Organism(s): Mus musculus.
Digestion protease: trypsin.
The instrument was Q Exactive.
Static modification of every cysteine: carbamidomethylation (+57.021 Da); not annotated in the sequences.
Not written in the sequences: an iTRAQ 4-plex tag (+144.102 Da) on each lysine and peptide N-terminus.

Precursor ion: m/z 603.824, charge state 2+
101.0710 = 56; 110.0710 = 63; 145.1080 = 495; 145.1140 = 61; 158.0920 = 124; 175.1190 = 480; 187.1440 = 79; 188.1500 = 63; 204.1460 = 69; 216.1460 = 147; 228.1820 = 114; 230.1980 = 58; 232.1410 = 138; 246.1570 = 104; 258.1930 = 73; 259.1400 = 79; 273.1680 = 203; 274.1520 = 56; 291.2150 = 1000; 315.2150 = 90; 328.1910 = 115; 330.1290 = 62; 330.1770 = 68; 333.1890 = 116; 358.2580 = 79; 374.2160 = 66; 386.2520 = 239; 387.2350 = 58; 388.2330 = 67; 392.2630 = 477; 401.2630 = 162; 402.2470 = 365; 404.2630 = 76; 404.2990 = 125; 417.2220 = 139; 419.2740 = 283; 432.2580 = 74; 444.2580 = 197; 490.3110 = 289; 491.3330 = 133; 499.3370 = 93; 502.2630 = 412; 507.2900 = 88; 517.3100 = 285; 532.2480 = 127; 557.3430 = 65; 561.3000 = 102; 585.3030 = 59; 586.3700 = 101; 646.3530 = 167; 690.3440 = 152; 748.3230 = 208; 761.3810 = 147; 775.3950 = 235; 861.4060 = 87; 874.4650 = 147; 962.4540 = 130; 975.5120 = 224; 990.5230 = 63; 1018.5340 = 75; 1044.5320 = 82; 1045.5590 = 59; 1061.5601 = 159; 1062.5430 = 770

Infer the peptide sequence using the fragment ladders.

The precursor sits at m/z 603.824 with charge 2+, so the neutral mass is 1205.633 Da.

y ladder (C-terminus first), start = water + proton (19.018):
y1 175.1190: +156.1012 = R
y? 517.3100: +342.1910 = possibly R + W (order not shown)
y? 646.3530: +129.0430 = E
y? 775.3950: +129.0420 = E
y? 874.4650: +99.0700 = V
y? 975.5120: +101.0470 = T
Interval from the last y ion to the full peptide (MH+): 231.13 = S with the terminal +144.10

Series: b; read from: N-terminus; start: a proton (1.007):
b1 232.1410: +231.1337 = S with the terminal +144.10
b2 333.1890: +101.0480 = T
b3 432.2580: +99.0690 = V
b4 561.3000: +129.0420 = E
b5 690.3440: +129.0440 = E
b6 761.3810: +71.0370 = A

From b 761.3810, y 175.1190 and the neutral mass: 271.15 = possibly D + R (order not shown)

Together the steps give STVEEA<gap 271.15>R, with each open stretch written as its mass.

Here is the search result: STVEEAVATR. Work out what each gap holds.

271.15 = VAT (calculated 271.153)
Whole peptide: calculated 1205.637 Da, measured 1205.633.

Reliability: 0.99
Labelled peaks: tag ion (145.1080) | y1-NH3 (158.0920) | y1 (175.1190) | a1 (204.1460) | b1 (232.1410) | y2-NH3 (259.1400) | internal-EEA (330.1290) | y3-NH3 (330.1770) | b2 (333.1890) | a3 (404.2630) | b3 (432.2580) | y5 (517.3100) | b4 (561.3000) | y6 (646.3530) | b5 (690.3440) | b6 (761.3810) | y7 (775.3950) | y8 (874.4650) | y9 (975.5120)